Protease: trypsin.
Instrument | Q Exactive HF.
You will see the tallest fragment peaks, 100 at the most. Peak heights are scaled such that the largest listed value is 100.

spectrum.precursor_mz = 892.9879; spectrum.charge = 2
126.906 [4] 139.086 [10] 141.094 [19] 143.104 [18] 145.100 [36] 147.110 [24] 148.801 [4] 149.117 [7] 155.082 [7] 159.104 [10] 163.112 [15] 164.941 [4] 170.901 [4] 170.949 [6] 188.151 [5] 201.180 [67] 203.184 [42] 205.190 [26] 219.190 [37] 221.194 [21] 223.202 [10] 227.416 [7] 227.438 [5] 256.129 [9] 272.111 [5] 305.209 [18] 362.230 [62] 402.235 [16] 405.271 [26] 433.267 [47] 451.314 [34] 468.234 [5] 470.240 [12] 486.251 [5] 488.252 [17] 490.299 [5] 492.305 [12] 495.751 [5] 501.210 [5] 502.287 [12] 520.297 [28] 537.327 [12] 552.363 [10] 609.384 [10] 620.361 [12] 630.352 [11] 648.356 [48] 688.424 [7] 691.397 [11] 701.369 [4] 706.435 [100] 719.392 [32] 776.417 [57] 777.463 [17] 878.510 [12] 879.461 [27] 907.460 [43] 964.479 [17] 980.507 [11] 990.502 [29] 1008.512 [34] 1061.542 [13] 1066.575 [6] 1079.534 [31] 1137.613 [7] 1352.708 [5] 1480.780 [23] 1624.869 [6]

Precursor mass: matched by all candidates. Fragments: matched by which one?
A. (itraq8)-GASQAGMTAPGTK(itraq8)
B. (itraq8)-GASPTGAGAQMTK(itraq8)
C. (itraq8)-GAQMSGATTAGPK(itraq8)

Chosen: A ((itraq8)-GASQAGMTAPGTK(itraq8)). Matched b and y fragment ions: 18 for A, 6 for B and 8 for C.

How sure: confident, 99%
Annotation:
451.314 → y1
552.363 → y2
609.384 → y3
706.435 → y4
777.463 → y5
878.510 → y6
1066.575 → y8
1137.613 → y9
1352.708 → y11
362.230 → b1
433.267 → b2
520.297 → b3
648.356 → b4
719.392 → b5
776.417 → b6
907.460 → b7
1008.512 → b8
1079.534 → b9
688.424 → y4-H2O
502.287 → b3-H2O
630.352 → b4-H2O
701.369 → b5-H2O
990.502 → b8-H2O
1061.542 → b9-H2O
405.271 → a2
492.305 → a3
620.361 → a4
691.397 → a5
879.461 → a7
980.507 → a8
256.129 → internal PGT
305.209 → cleaved tag